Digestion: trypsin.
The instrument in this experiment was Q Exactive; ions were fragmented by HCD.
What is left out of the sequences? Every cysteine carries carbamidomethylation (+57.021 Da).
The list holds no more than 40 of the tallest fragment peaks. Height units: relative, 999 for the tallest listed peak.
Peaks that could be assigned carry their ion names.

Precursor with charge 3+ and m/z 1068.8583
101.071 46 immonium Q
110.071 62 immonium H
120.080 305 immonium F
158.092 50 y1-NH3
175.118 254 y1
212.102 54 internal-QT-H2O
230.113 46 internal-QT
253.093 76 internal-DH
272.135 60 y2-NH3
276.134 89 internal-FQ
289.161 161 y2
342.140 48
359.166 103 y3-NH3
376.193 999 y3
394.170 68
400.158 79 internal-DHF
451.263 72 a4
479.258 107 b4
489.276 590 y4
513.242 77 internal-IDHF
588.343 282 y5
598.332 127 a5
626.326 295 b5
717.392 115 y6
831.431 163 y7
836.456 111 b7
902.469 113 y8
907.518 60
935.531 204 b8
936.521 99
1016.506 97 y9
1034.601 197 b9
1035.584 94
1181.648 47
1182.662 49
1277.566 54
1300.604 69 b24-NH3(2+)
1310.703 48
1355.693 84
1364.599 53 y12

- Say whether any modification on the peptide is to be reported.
  Yes. To be listed: oxidation on M20.

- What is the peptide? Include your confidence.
  LIDHFPLVVFQTGSGTQSNM[Oxidation]NANEVISNR
How sure: 99%
Alternative assignments: -

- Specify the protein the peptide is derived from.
  fumarate hydratase (DASC09_044990, A0AAV5QR16, Saccharomycopsis crataegensis), residues 113 to 141.

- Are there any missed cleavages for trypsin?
  The peptide contains none.

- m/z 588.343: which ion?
  The m/z 588.343 peak is y5, meaning the last 5 residues (VISNR), charge 1+.